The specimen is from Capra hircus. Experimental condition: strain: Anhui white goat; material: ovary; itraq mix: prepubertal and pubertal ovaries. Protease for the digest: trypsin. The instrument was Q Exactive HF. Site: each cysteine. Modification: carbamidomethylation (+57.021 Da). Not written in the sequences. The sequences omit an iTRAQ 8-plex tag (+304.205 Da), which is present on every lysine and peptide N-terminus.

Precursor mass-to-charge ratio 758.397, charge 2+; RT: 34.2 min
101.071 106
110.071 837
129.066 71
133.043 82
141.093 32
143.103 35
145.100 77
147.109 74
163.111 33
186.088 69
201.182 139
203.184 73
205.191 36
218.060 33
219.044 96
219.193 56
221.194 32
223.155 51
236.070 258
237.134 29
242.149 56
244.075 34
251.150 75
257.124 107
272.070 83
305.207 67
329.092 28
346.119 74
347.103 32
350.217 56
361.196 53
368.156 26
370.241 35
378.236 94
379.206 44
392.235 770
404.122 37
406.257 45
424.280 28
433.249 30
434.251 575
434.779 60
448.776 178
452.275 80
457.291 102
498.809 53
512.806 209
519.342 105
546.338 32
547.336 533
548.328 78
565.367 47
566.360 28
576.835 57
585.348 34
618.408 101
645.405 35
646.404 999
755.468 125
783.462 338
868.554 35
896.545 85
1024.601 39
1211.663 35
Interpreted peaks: 101.071 is immonium Q, 110.071 is immonium H, 129.066 is int AG, 133.043 is immonium C(cam), 186.088 is int GQ, 218.060 is y2-H2O, 223.155 is int HI-CO, 236.070 is y2, 237.134 is int VH, 242.149 is int IQ, 251.150 is int HI, 257.124 is int QAG, 347.103 is y3-NH3, 350.217 is int IVH, 379.206 is int HIQ, 404.122 is y4-NH3, 406.257 is a1, 434.251 is b1, 448.776 is b5^2+, 512.806 is b6^2+, 519.342 is a2, 547.336 is b2, 548.328 is b7^2+, 576.835 is b8^2+, 618.408 is a3, 646.404 is b3, 755.468 is a4, 783.462 is b4, 868.554 is a5, 896.545 is b5, 1024.601 is b6
Peptide call: EIVHIQAGQCG [toss-up, 50%] or EIVHLQAGQCG [toss-up, 50%]
Measured neutral mass: 1514.779 Da